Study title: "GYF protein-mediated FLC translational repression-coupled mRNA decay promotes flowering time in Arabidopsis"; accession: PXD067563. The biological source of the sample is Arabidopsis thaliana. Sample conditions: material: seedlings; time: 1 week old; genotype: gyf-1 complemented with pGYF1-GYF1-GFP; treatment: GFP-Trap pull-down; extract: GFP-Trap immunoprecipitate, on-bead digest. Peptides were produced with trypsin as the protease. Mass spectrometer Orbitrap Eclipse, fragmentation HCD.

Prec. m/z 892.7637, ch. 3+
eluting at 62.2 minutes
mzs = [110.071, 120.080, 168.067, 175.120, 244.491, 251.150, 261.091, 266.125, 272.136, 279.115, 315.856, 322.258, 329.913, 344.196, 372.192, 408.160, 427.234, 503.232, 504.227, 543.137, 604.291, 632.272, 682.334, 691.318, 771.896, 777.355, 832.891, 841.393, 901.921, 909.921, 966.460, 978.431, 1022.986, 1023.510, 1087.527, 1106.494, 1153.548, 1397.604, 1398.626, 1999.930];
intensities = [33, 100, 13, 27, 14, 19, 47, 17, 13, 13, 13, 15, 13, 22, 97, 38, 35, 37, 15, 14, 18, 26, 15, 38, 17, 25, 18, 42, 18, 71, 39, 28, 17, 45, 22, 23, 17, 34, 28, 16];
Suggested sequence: [-17.0265]-QLFMELLHQRPGHQSAESPSMNR (prob. 99%)
Formula: C114H178N36O35S2
Precursor mass error: -0.2 ppm
Matched intensity: 73%
Bonds covered: 13 of 22
Measured neutral mass: 2675.269 Da
Peak labels:
175.120  y1
604.291  y5
691.318  y6
978.431  y9
1106.494  y10
1397.604  y13
777.355  y14++
841.393  y15++
909.921  y16++
966.460  y17++
1087.527  y19++
372.192  b3
503.232  b4
632.272  b5
272.136  y2-NH3
832.891  y15-NH3++
344.196  a3
251.150  LH internal
261.091  ME internal
266.125  HQ internal
279.115  FM internal
408.160  FME internal
110.071  imm H
120.080  imm F